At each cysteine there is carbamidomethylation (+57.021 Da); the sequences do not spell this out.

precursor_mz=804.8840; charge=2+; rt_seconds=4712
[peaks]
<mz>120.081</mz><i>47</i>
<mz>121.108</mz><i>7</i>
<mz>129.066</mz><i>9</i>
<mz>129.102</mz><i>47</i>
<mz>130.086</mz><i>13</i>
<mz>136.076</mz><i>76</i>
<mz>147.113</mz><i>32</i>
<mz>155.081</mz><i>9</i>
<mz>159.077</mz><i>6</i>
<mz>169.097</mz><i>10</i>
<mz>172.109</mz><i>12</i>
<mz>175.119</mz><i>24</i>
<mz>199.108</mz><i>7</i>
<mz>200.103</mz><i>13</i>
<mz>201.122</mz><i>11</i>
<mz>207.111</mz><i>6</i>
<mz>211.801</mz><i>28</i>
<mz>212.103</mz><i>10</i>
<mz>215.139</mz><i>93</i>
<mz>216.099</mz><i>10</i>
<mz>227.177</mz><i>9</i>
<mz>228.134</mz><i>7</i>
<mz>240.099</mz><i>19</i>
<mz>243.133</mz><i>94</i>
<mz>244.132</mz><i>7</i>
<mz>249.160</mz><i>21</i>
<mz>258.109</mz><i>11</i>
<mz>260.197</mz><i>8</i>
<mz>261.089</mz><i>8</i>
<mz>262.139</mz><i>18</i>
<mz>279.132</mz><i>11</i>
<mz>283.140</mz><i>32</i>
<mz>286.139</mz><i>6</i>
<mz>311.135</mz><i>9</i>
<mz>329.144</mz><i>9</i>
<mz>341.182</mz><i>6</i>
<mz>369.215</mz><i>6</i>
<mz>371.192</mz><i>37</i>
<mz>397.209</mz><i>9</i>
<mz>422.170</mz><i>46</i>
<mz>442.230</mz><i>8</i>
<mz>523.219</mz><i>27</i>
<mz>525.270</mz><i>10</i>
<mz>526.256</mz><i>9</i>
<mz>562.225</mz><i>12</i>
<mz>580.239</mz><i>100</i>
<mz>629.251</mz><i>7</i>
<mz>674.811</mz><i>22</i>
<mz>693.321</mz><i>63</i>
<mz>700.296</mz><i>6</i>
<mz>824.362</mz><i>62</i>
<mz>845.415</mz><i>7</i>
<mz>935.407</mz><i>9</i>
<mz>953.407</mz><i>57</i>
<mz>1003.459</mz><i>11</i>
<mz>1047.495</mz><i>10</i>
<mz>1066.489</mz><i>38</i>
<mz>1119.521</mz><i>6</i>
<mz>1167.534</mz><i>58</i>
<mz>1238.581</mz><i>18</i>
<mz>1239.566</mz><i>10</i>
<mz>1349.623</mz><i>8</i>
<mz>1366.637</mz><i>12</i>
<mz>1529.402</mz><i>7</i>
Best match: LEQATLEMLGTCDK (prob. 0.99)
Modified residues: only the fixed ones
Elemental formula: C66H113N17O25S2
Calculated mass: 1607.7535 Da
Precursor error: -0.0 ppm
Bonds covered: 12 of 13
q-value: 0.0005
Peak identities: 129.102 -> y1-H2O, 130.086 -> y1-NH3, 147.113 -> y1, 159.077 -> internal GT, 172.109 -> internal QA-CO, 200.103 -> internal QA, 215.139 -> a2, 240.099 -> internal EQ-H2O, 243.133 -> b2, 244.132 -> y2-H2O, 258.109 -> internal EQ, 261.089 -> internal EM, 262.139 -> y2, 311.135 -> internal EQA-H2O, 329.144 -> internal EQA, 371.192 -> b3, 422.170 -> y3, 442.230 -> b4, 523.219 -> y4, 525.270 -> b5-H2O, 526.256 -> b5-NH3, 562.225 -> y5-H2O, 580.239 -> y5, 674.811 -> y12-H2O^2, 693.321 -> y6, 824.362 -> y7, 953.407 -> y8, 1066.489 -> y9, 1167.534 -> y10, 1238.581 -> y11, 1239.566 -> y11 isotope, 1366.637 -> y12

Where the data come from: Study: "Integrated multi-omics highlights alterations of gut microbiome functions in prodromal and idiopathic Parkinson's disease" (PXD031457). Experimental condition: organism: human gut metagenome; material: feces. Proteins were subjected to digestion with trypsin. Instrument: Q Exactive HF.